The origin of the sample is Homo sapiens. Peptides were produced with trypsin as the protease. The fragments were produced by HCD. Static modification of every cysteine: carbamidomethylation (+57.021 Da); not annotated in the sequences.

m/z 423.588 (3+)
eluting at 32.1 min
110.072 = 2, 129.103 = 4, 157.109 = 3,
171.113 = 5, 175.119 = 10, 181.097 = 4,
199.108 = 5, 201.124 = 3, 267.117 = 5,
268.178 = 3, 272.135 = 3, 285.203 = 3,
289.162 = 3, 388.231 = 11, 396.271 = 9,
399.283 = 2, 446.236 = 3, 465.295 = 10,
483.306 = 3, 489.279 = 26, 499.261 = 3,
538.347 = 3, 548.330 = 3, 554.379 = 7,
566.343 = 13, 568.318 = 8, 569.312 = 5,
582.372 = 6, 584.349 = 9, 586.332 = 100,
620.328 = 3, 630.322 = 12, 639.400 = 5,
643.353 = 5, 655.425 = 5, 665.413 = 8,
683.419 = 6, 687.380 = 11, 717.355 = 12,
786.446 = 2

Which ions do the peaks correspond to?
175.119  y1 +R
289.162  y2 +N
388.231  y3 +V
489.279  y4 +T
586.332  y5 +P
687.380  y6 +T
786.446  y7 +V
285.203  b2 +RK
483.306  b4 +PT
582.372  b5 +V
683.419  b6 +T
157.109  y1-H2O
272.135  y2-NH3
568.318  y5-H2O
268.178  b2-NH3
465.295  b4-H2O
665.413  b6-H2O
554.379  a5
655.425  a6
171.113  int(PT-CO)
181.097  int(PT-H2O)
199.108  int(PT)
201.124  int(TV)

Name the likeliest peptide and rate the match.
RKPTVTPTVNR
Confidence: near certain, 99%

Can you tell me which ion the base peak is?
Peak at m/z 586.332, assigned y5: the last 5 residues (PTVNR), charge 1+.

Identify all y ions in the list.
y1, y2, y3, y4, y5, y6 and y7.

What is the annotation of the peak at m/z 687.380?
You are looking at y6 at m/z 687.380, which corresponds to the last 6 residues (TPTVNR), charge 1+.